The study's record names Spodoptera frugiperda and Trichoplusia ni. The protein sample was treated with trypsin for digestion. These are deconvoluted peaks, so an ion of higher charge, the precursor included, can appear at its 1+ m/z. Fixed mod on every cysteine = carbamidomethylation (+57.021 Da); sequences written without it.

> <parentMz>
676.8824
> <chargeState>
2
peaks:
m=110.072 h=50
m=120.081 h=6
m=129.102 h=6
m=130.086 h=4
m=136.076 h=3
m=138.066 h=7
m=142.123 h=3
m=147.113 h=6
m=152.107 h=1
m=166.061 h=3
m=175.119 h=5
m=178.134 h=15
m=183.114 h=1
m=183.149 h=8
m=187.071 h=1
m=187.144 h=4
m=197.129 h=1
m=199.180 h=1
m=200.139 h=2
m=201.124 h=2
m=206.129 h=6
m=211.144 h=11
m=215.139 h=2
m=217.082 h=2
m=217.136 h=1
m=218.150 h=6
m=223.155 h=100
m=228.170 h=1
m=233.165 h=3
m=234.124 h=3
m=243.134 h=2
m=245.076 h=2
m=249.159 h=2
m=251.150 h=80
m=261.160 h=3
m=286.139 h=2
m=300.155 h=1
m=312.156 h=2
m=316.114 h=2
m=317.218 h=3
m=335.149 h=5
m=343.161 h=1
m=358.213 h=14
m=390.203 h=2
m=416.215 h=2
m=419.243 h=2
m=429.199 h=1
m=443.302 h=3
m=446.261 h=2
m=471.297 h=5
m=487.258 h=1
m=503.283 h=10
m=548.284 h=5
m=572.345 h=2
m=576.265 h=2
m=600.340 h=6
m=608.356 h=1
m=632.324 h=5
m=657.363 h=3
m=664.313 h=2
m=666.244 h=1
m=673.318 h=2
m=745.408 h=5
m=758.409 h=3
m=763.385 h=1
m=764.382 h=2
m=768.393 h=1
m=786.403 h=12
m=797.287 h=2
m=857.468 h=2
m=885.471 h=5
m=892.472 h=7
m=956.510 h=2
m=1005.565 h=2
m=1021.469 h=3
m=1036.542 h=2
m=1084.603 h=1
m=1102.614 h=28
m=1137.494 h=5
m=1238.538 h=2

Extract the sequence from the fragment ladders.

With a charge of 2+, the precursor at m/z 676.8824 amounts to 1351.750 Da as a neutral molecule.

Beginning at water plus a proton (19.018), read the y ions from the C-terminus:
y1 147.113: +128.095 = K
y2 218.150: +71.037 = A
y3 317.218: +99.068 = V
y4 446.261: +129.043 = E
y5 503.283: +57.022 = G
y6 632.324: +129.041 = E
y7 745.408: +113.084 = L/I
y8 892.472: +147.064 = F
y9 1005.565: +113.093 = L/I
y10 1102.614: +97.049 = P
Intact peptide (MH+) less the final y ion: 250.14 = perhaps H + L/I (order unknown)

b fragments, read from the N-terminus, starting with one proton (1.007):
b2 251.150: +250.143 = perhaps H + L/I (order unknown)
b? 608.356: +357.206 = a gap, left open
b? 1036.542: +428.186 = a gap, left open
Taking water and the last b ion from MH+ leaves 298.20 = a gap, left open

Reading, N- to C-terminus: [250.143]PLFLEGEVAK (unresolved stretches are given as masses). Leu and Ile weigh the same, so both are written L.

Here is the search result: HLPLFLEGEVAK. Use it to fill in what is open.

The gap of 250.143 is HL, calculated 250.143.
Peptide mass: 1351.750 Da (calculated).

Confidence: 99%
Ion assignments: immonium H (110.072), immonium F (120.081), y1-H2O (129.102), y1-NH3 (130.086), y1 (147.113), internal LP-CO (183.149), internal EG (187.071), y2-H2O (200.139), y2-NH3 (201.124), internal LP (211.144), internal LE-CO (215.139), y2 (218.150), a2 (223.155), internal LF-CO (233.165), internal LE (243.134), b2 (251.150), internal LF (261.160), internal GEV (286.139), internal LEG (300.155), internal EGE (316.114), y3 (317.218), internal PLF (358.213), internal FLE (390.203), internal LEGE (429.199), y4 (446.261), internal LPLF (471.297), y5 (503.283), internal PLFLE (600.340), b5 (608.356), y6 (632.324), internal PLFLEG (657.363), y7 (745.408), y8 (892.472), y9 (1005.565), b9 (1036.542), y10-H2O (1084.603), y10 (1102.614)